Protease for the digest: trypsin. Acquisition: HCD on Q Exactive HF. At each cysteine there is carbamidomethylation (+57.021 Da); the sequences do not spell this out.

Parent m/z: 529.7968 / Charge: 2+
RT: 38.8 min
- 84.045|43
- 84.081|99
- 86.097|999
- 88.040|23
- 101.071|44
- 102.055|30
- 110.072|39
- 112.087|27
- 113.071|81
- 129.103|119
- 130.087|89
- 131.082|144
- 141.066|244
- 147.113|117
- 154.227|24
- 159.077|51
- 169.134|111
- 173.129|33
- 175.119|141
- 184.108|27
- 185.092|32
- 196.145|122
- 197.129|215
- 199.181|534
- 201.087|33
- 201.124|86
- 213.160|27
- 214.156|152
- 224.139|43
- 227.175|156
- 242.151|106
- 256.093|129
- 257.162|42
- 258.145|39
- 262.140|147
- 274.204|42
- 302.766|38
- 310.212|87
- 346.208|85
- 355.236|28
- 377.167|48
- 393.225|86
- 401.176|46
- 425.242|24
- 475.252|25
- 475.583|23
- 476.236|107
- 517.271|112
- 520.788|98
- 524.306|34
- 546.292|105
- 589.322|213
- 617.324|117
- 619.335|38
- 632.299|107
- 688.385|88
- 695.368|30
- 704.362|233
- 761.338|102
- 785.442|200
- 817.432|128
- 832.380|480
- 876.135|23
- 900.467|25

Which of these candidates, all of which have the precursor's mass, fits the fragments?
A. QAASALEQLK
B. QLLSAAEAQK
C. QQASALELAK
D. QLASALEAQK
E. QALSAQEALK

Pick B, QLLSAAEAQK.

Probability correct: 0.99
Annotation:
| m/z | ion |
|---|---|
| 147.113 | y1+ |
| 346.208 | y3+ |
| 475.252 | y4+ |
| 546.292 | y5+ |
| 617.324 | y6+ |
| 704.362 | y7+ |
| 817.432 | y8+ |
| 242.151 | b2+ |
| 355.236 | b3+ |
| 129.103 | y1-H2O+ |
| 130.087 | y1-NH3+ |
| 257.162 | y2-H2O+ |
| 258.145 | y2-NH3+ |
| 224.139 | b2-H2O+ |
| 425.242 | b4-NH3+ |
| 695.368 | b7-H2O+ |
| 101.071 | a1+ |
| 214.156 | a2+ |
| 520.788 | precursor-H2O++ |
| 84.045 | immonium E-H2O |
| 84.081 | immonium K-NH3 |
| 86.097 | immonium L/I |
| 102.055 | immonium E |